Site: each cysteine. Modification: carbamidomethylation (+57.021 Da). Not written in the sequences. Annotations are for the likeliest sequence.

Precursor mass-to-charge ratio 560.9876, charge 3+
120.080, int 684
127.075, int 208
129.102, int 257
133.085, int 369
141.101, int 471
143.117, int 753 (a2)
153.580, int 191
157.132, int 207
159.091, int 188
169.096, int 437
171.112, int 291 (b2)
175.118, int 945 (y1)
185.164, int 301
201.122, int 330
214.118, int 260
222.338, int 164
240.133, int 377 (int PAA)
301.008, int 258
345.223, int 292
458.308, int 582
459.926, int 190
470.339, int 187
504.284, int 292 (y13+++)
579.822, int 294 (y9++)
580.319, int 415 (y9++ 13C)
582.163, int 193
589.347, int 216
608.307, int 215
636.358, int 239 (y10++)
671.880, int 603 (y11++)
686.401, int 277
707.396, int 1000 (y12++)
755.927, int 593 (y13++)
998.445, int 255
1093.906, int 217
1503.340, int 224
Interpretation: AVPAAISHLIDVYRR (0.90)
Modifications: none
Formula: C76H125N23O20
Calculated monoisotopic mass: 1679.9471 Da
Precursor error: -3.7 ppm
Cleavages seen: 6 of 14
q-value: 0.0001
Species: Nitrospira moscoviensis
Residues whose order the peaks leave open: A1-V2, S7-R14
Probably mixed in: VEELHEFNPMLGLR, charge 3, m/z 561.95; its peaks: y3 345.22, y4 458.31, y5 589.35, y6 686.40

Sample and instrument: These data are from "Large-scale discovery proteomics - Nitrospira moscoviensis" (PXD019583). The sample comes from Nitrospira moscoviensis. Cleaved with trypsin. The instrument was Q Exactive.